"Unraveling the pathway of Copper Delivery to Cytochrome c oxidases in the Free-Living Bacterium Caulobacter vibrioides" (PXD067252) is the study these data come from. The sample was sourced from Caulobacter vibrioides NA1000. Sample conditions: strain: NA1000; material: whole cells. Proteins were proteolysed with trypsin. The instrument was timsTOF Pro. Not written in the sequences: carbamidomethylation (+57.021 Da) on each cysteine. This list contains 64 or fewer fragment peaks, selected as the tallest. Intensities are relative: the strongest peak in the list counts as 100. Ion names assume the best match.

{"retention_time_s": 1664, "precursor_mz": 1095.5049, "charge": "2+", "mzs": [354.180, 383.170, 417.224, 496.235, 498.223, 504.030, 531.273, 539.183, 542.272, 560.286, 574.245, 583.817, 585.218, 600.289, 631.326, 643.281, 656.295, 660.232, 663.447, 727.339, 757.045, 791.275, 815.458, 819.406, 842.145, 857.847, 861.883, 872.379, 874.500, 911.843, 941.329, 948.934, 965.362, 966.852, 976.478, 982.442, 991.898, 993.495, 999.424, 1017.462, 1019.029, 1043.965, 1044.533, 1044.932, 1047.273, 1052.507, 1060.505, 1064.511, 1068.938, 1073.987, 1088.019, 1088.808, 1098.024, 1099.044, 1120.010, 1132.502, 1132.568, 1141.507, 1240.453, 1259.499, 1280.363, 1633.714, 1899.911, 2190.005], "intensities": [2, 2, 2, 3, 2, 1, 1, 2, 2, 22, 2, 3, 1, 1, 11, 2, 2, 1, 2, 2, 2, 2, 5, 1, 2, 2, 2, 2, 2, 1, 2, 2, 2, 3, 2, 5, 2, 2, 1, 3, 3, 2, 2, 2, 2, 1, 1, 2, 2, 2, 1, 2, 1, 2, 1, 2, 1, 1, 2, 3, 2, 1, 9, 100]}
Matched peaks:
560.29 → y5
631.33 → y6 +A
1132.50 → y11
1017.46 → y20^2
656.30 → b7
727.34 → b8 +A
2190.01 → precursor
Proposed sequence: GVAGDQQAALM(+15.99)GQGCVAPGQMK
Match confidence: 90%
Calculated mass: 2189.0027 Da
Share of listed intensity explained: 56%
Bond coverage: 6 of 21
From protein: Glycerol kinase (glpK, A0A0H3C917)
Neutral mass: 2188.995 Da